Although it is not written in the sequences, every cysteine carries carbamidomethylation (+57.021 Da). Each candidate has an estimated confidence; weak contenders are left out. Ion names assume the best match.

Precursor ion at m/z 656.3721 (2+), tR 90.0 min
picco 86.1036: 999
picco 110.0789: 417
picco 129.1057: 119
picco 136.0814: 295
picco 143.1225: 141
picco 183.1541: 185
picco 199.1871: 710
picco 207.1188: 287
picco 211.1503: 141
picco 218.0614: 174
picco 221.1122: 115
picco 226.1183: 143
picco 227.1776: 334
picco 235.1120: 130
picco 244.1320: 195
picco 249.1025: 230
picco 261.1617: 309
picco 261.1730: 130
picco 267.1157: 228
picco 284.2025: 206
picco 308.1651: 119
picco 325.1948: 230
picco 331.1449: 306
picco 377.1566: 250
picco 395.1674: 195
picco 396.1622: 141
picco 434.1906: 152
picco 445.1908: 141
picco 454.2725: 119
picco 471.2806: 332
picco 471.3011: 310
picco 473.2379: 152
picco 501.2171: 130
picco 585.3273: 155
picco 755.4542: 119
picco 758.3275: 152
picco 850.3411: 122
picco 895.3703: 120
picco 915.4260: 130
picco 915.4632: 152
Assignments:
| m/z | ion |
|---|---|
| 261.1617 | y2 +NK |
| 471.3011 | y4 +PI |
| 585.3273 | y5 +N |
| 755.4542 | y7 +GL |
| 915.4632 | y8 +C |
| 227.1776 | b2 +LI |
| 284.2025 | b3 +G |
| 129.1057 | y1-18 |
| 244.1320 | y2-17 |
| 454.2725 | y4-17 |
| 199.1871 | a2 |
| 325.1948 | internal LNP |
| 331.1449 | internal GIC |
| 445.1908 | internal CGLN |
Match: LIGICGLNPINK 0.99
Modifications: only the fixed ones
Molecular formula: C58H102N16O16S
Calculated mass: 1310.7380 Da
Mass error: -6.4 ppm
Explained intensity: 38%
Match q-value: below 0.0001

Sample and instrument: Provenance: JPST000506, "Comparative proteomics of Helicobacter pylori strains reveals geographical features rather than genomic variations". Recorded for this sample: organism: Helicobacter pylori. Protease used: trypsin.